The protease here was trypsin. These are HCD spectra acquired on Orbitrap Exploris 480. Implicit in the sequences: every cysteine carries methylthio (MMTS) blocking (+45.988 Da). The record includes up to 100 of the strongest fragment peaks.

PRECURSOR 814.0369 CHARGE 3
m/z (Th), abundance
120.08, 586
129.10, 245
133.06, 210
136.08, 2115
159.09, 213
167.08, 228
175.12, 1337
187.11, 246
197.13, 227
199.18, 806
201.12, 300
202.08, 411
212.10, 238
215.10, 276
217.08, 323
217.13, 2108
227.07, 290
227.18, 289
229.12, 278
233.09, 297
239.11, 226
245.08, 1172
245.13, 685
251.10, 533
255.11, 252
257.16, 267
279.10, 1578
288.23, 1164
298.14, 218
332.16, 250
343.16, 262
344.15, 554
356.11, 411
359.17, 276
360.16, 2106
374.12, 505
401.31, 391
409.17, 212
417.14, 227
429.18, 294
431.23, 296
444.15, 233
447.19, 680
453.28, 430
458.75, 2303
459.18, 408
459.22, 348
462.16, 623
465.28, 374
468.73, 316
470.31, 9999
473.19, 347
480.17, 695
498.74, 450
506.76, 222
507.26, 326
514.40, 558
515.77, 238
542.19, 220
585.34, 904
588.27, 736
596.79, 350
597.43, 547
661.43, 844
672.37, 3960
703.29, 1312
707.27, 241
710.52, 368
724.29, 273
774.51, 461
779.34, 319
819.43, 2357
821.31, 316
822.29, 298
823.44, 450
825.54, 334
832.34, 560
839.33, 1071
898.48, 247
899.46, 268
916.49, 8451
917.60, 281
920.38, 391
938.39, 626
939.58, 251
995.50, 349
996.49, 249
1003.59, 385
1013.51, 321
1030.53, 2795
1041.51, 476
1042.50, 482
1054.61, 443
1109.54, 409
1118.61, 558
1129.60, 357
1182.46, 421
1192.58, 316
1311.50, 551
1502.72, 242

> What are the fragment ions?
  120.08 immonium F
  136.08 immonium Y
  175.12 y(1)
  187.11 internal DV-CO
  197.13 internal PV
  201.12 internal VE-CO
  202.08 internal SN
  212.10 internal NP
  215.10 internal DV
  217.08 internal ED-CO
  217.13 internal PF-CO
  227.07 internal ED-H2O
  229.12 internal VE
  245.08 internal ED
  245.13 internal PF
  251.10 a(2)
  257.16 y(2)-NH3
  279.10 b(2)
  332.16 internal PFS
  343.16 internal EVN
  344.15 internal DVE
  356.11 internal EDE-H2O
  359.17 internal NPF
  360.16 internal PFD
  374.12 internal EDE
  447.19 internal PFSD
  453.28 y(4)-NH3
  458.75 y(8)++
  462.16 b(4)-H2O
  470.31 y(4)
  473.19 internal VEDE
  480.17 b(4)
  506.76 y(9)-H2O++
  507.26 y(9)-NH3++
  515.77 y(9)++
  585.34 y(5)
  588.27 internal PFDVE
  672.37 y(6)
  703.29 internal PFDVED
  707.27 b(6)-NH3
  724.29 b(6)
  819.43 y(7)
  821.31 b(7)-H2O
  822.29 b(7)-NH3
  839.33 b(7)
  898.48 y(8)-H2O
  899.46 y(8)-NH3
  916.49 y(8)
  920.38 b(8)-H2O
  938.39 b(8)
  1013.51 y(9)-NH3
  1030.53 y(9)
  1129.60 y(10)
  1182.46 b(10)
  1311.50 b(11)
  1502.72 y(13)

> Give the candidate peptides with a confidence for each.
YDSNPFDVEDEVNPFSDPVVR, probability 99%

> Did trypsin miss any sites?
There are none.

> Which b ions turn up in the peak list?
b2, b4, b6, b7, b8, b10 and b11.

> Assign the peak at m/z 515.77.
What appears at m/z 515.77 is y(9)++, namely the last 9 residues (NPFSDPVVR), charge 2+.